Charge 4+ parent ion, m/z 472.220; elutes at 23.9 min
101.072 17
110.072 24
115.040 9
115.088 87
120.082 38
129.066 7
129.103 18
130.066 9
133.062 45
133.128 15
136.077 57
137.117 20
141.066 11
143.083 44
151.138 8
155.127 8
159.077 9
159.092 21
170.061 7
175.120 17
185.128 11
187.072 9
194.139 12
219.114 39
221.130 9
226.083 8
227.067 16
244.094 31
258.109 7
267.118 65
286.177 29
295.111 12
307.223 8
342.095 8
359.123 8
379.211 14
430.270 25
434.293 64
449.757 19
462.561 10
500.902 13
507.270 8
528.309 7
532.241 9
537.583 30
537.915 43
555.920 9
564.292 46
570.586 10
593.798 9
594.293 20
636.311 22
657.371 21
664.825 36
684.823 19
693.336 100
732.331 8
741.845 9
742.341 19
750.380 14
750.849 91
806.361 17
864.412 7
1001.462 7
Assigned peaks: y1 at 175.120; y3 at 379.211; y4 at 507.270; y5 at 564.292; y7 at 864.412; y11^2 at 636.311; y12^2 at 664.825; y13^2 at 693.336; y13^3 at 462.561; y14^2 at 750.849; y14^3 at 500.902; b2 at 143.083; b3 at 258.109; y13-17^2 at 684.823; y14-17^2 at 742.341; y15-17^2 at 806.361; a2 at 115.088; int(AD-28) at 159.077; int(AD) at 187.072; int(DQ) at 244.094; int(DQN(deam)) at 359.123; int(RHNW) at 594.293; imm. Q at 101.072; imm. H at 110.072; imm. F at 120.082; imm. W at 159.092
Candidate peptides: {"AADQN(deam)GGGGRHNWGQGFR": "confident, 98%"}
PTMs: deamidation on N5 | Calculated mass: 1884.8364 Da | Matched intensity: 51%

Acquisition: The specimen is from Homo sapiens. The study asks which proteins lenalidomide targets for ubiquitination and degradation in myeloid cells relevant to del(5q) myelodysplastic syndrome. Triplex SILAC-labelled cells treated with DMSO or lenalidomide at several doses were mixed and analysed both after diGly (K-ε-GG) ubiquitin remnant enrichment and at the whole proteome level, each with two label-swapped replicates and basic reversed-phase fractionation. Sample details: extract: whole proteome; method: triplex SILAC (light/medium/heavy), basic reversed-phase fractionation, Q Exactive; silac mix: light DMSO, medium lenalidomide 1 uM, heavy lenalidomide 10 uM; fraction: 21. The proteins had been digested by trypsin. Fragmentation method: HCD.